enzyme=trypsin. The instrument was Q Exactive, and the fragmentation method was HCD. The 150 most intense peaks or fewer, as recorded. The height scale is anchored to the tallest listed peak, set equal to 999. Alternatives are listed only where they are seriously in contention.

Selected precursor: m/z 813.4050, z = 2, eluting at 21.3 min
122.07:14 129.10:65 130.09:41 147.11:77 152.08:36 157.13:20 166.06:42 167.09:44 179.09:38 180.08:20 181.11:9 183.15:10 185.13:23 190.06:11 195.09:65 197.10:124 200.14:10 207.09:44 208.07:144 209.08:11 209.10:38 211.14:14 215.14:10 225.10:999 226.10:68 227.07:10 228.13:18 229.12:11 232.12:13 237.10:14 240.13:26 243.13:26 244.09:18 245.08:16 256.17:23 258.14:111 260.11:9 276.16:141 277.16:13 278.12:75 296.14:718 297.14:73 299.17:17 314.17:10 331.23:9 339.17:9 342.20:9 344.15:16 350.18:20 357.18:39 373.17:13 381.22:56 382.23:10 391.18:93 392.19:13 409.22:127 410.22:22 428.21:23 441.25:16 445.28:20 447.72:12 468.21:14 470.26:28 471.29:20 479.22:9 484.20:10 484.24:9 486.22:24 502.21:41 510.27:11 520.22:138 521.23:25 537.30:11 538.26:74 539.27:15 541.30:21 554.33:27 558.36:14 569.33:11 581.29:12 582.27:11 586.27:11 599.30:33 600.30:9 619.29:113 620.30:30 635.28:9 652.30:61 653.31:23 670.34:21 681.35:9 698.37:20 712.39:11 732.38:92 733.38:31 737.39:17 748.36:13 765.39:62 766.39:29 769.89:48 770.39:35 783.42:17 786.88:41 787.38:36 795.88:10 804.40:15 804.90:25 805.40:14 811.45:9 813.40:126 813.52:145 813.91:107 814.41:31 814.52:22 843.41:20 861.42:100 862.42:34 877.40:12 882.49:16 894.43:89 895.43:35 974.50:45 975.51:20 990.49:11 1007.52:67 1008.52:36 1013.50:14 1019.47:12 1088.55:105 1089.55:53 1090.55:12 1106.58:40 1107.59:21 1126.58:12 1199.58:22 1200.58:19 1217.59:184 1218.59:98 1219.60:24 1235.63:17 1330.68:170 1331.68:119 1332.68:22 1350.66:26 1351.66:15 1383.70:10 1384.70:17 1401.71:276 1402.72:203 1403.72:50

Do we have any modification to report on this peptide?
None.

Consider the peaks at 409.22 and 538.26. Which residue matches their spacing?
A residue mass of 129.04, that of glutamate (E), matches the observed gap of 129.04.

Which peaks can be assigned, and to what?
y1 +K 147.11
y2 +E 276.16
y3 +D 391.18
y4 +E 520.22
y5 +V 619.29
y6 +L 732.38
y7 +E 861.42
y8 +I 974.50
y9 +N 1088.55
y10 +E 1217.59
y11 +I 1330.68
y12 +A 1401.71
y13²⁺ +H 769.89
b2 +SH 225.10
b3 +A 296.14
b4 +I 409.22
b5 +E 538.26
b6 +N 652.30
b7 +I 765.39
b8 +E 894.43
b8²⁺ 447.72
b9 +L 1007.52
b10 +V 1106.58
b11 +E 1235.63
b12 +D 1350.66
y1-H2O 129.10
y1-NH3 130.09
y2-H2O 258.14
y3-H2O 373.17
y4-H2O 502.21
y7-H2O 843.41
y10-H2O 1199.58
y12-H2O 1383.70
y12-NH3 1384.70
b2-H2O 207.09
b3-H2O 278.12
b6-NH3 635.28
b7-NH3 748.36
b8-NH3 877.40
b9-NH3 990.49
a2 197.10
a4 381.22
a5 510.27
a7 737.39
p-H2O²⁺ 804.40
p-NH3²⁺ 804.90
p²⁺ 813.40
int AI-CO 157.13
int HA-CO 181.11
int AI 185.13
int NI-CO 200.14
int HA 209.10
int IE-CO 215.14
int ED-H2O 227.07
int NI 228.13
int VE 229.12
int IE 243.13
int EN 244.09
int ED 245.08
int AIE 314.17
int IEN-H2O 339.17
int ELV 342.20
int VED 344.15
int IEN 357.18
int AIEN 428.21
int IENI 470.26
int ENIE 486.22
b2 13C 226.10
y2 13C 277.16
b3 13C 297.14
a4 13C 382.23
y3 13C 392.19
b4 13C 410.22
y4 13C 521.23
b5 13C 539.27
y5 13C 620.30
b6 13C 653.31
y6 13C 733.38
b7 13C 766.39
y13²⁺ 13C 770.39
p-NH3²⁺ 13C 805.40
p²⁺ 13C 813.91
p²⁺ 13C2 814.41
y7 13C 862.42
b8 13C 895.43
y8 13C 975.51
b9 13C 1008.52
y9 13C 1089.55
y9 13C2 1090.55
b10 13C 1107.59
y10-H2O 13C 1200.58
y10 13C 1218.59
y10 13C2 1219.60
y11 13C 1331.68
y11 13C2 1332.68
b12 13C 1351.66
y12 13C 1402.72
y12 13C2 1403.72

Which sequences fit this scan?
SHAIENIELVEDEK (prob. 99%)

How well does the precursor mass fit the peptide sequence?
The calculated m/z comes out at 813.4045, for an error of +0.6 ppm.

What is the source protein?
Pyruvate flavodoxin/ferredoxin oxidoreductase domain protein (Cthe_2392, A3DI15, Acetivibrio thermocellus), residues 173 to 186.

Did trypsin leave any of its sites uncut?
It has none.